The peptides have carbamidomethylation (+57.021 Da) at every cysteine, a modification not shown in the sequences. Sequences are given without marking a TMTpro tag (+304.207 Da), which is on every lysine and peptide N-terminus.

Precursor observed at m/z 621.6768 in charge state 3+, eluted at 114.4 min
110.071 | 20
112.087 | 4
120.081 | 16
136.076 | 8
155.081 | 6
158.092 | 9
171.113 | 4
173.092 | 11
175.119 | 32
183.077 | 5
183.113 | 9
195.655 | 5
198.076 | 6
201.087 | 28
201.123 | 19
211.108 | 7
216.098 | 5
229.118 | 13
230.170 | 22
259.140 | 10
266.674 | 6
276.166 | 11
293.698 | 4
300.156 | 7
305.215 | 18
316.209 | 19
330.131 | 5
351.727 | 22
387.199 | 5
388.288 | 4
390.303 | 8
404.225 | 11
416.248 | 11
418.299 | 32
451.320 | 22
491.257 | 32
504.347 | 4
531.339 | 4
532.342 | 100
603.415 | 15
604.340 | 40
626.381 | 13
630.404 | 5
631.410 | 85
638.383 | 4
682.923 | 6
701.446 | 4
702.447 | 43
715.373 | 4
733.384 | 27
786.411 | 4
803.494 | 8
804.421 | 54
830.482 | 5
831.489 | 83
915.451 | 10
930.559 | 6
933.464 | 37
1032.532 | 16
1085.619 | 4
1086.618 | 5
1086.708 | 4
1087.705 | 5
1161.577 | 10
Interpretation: INVAEVEAELSQTR, confident, 99%
Theoretical neutral mass: 1862.0070 Da | Precursor error: +0.8 ppm | Intensity explained: 78% | Backbone bonds with an ion: 13 of 13 | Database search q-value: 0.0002 | Neutral mass: 1862.009 Da
Ion assignments: y_1 = 175.119, y_2 = 276.166, y_3 = 404.225, y_4 = 491.257, y_5 = 604.340, y_6 = 733.384, y_7 = 804.421, y_8 = 933.464, y_9 = 1032.532, y_10 = 1161.577, b_1 = 418.299, b_2 = 532.342, b_3 = 631.410, b_4 = 702.447, b_5 = 831.489, b_6 = 930.559, y_1-NH3 = 158.092, y_2-NH3 = 259.140, y_3-NH3 = 387.199, y_6-H2O = 715.373, y_7-H2O = 786.411, y_8-H2O = 915.451, a_1 = 390.303, a_2 = 504.347, a_3 = 603.415, a_5 = 803.494, VA internal = 171.113, AE-CO internal = 173.092, AE-H2O internal = 183.077, LS-H2O internal = 183.113, AE internal = 201.087, LS internal = 201.123, EV-H2O internal = 211.108, SQ internal = 216.098, EV internal = 229.118, VAE internal = 300.156, EAE internal = 330.131, immonium R-NH3 = 112.087, cleaved tag = 305.215

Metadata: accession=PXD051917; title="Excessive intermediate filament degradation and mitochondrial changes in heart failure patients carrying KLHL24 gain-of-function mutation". Material from Homo sapiens was analysed. The proteins had been digested by trypsin. For these measurements the instrument was Orbitrap Exploris 480 and fragmentation was done by HCD.